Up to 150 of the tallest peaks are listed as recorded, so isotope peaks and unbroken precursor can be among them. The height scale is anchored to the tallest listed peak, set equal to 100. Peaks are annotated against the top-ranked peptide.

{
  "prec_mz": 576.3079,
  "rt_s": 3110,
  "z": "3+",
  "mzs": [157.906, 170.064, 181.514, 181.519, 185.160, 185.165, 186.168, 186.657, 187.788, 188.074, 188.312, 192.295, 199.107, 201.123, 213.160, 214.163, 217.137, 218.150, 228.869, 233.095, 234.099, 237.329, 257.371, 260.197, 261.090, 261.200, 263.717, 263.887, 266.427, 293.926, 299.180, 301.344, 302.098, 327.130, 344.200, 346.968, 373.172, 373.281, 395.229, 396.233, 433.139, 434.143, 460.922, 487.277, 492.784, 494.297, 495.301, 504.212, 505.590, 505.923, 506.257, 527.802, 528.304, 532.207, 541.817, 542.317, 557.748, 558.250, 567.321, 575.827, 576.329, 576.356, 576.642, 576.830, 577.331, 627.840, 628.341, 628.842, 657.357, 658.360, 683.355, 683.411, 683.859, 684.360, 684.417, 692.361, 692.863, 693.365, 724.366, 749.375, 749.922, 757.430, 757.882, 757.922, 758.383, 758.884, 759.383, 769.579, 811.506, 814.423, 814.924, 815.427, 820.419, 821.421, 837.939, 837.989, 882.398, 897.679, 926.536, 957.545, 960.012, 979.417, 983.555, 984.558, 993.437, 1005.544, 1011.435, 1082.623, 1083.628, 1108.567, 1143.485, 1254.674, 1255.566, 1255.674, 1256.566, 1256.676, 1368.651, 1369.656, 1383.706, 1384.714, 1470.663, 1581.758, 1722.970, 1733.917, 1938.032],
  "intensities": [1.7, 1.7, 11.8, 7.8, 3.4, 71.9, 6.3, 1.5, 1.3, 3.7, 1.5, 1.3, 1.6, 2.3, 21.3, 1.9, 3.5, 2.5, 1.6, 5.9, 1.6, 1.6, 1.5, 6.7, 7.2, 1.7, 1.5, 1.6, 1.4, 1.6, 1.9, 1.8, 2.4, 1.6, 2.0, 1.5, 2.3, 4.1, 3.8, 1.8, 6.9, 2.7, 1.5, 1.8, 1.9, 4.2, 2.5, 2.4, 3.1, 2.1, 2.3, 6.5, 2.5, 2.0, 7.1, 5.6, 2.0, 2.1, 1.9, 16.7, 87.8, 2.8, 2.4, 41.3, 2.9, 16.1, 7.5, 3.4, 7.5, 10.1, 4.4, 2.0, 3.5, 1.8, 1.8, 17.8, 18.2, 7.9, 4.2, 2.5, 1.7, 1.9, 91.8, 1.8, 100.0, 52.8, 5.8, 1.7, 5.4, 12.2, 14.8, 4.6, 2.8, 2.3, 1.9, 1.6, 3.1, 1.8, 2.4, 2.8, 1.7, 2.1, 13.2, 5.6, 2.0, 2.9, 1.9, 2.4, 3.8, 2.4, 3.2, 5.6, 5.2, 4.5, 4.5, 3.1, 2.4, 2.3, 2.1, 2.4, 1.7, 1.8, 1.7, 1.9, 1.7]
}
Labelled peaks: {"185.165": "a2", "186.168": "a2 isotope", "213.160": "b2", "214.163": "b2 isotope", "233.095": "internal-ME-CO", "234.099": "internal-ME-CO isotope", "260.197": "y2", "261.090": "internal-ME", "261.200": "y2 isotope", "302.098": "internal-EGD", "344.200": "b3", "373.281": "y3", "433.139": "internal-MEGD", "434.143": "internal-MEGD isotope", "505.590": "y13^3", "505.923": "y13^3 isotope", "506.257": "y13^3 2nd isotope", "541.817": "y9^2", "542.317": "y9^2 isotope", "627.840": "y11^2", "628.341": "y11^2 isotope", "628.842": "y11^2 2nd isotope", "683.355": "y12-H2O^2", "683.411": "y5", "683.859": "y12-H2O^2 isotope", "684.360": "y12-H2O^2 2nd isotope", "684.417": "y5 isotope", "692.361": "y12^2", "692.863": "y12^2 isotope", "693.365": "y12^2 2nd isotope", "749.375": "y13-NH3^2", "757.882": "y13^2", "758.383": "y13^2 isotope", "758.884": "y13^2 2nd isotope", "759.383": "y13^2 3rd isotope", "811.506": "y6", "814.423": "y14^2", "814.924": "y14^2 isotope", "815.427": "y14^2 2nd isotope", "926.536": "y7", "983.555": "y8", "984.558": "y8 isotope", "1082.623": "y9", "1254.674": "y11", "1255.674": "y11 isotope", "1256.676": "y11 2nd isotope", "1383.706": "y12", "1384.714": "y12 isotope"}
Top hit: VIMEGDVGDKFYIIK, probability 0.99
Modified residues: none
Chemical formula: C80H127N17O23S
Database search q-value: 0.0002
Protein match: cGMP-dependent protein kinase (CHLRE_12g493250v5, A8JDQ7)
Residues: 223-237
Protein's organism: Chlamydomonas reinhardtii
Precursor neutral mass: 1725.902 Da

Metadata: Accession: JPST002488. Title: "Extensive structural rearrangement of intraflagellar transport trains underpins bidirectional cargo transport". Sample source (organism): Chlamydomonas reinhardtii. Sample details: strain: CC-4422 (dhc1b-3, mt+); genotype: dhc1b-3 temperature-sensitive dynein-2 heavy chain mutant; material: cilia; treatment: 34 °C for 10 hours, in situ DSSO cross-linking; medium: Tris-acetate-phosphate (TAP); extract: DSSO cross-linked peptides, size exclusion chromatography fraction; fraction: SEC C4. The proteins had been digested by trypsin. The instrument was Orbitrap Eclipse.